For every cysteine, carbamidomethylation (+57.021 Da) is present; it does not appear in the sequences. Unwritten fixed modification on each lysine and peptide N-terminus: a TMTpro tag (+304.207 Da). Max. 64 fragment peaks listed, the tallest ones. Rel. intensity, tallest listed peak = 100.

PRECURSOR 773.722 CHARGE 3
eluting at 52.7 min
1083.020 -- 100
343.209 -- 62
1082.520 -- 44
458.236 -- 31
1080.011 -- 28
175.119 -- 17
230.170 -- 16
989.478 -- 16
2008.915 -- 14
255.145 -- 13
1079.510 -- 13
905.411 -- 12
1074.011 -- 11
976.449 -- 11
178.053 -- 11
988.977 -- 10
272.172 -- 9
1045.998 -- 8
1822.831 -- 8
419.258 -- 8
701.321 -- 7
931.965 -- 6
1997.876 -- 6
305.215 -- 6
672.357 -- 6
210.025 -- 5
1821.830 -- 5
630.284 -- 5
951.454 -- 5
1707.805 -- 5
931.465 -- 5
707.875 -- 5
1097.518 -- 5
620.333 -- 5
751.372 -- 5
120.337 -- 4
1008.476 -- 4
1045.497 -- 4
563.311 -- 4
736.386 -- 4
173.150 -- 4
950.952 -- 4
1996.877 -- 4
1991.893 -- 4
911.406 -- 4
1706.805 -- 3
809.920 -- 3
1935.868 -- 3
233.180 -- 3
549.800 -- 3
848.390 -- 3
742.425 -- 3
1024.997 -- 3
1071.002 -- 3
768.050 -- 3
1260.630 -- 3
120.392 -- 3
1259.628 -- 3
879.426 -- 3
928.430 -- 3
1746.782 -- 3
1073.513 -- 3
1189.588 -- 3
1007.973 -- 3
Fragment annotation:
- y1, 175.119
- y2, 272.172
- y3, 343.209
- y4, 458.236
- y6, 630.284
- y7, 701.321
- y8, 848.390
- y9, 905.411
- y10, 976.449
- y16++, 950.952
- b1, 419.258
- b3, 563.311
- b4, 620.333
- b5, 751.372
- b6, 911.406
- b7++, 672.357
- b8++, 707.875
- b9++, 736.386
- b10++, 809.920
- b13++, 931.465
- b14++, 988.977
- y2-NH3, 255.145
- p-NH3+++, 768.050
- tag ion, 305.215
- b13++ 13C, 931.965
- y16++ 13C, 951.454
- b14++ 13C, 989.478
Plausible peptides:
1. NGSGMCKAGFAGDDAPR (0.99)
Chemical formula: C84[13C]14H157N25[15N]4O31S2; Matched intensity: 43%; Bond coverage: 14 of 16; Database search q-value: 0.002; Precursor neutral mass: 2318.144 Da; Order not fixed by the main ion series: G2-S3, G12-D13

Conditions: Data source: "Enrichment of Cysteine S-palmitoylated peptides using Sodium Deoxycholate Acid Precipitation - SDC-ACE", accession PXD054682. Species in the dataset: Acyrthosiphon pisum and Mus musculus. The sample: material: tissue membrane protein fraction (pooled TMT mix of six tissues); tmt channels: kidney, heart, brain, liver, brown adipose tissue, white adipose tissue (2 replicates each), tissue mixture; extract: SDC-ACE enriched de-palmitoylated peptides; method: TMTpro labelling, high pH RP fractionation, Orbitrap Exploris 480, HCD; fraction: high pH fraction 05. Digestion enzyme: trypsin. For these spectra the fragmentation method was HCD.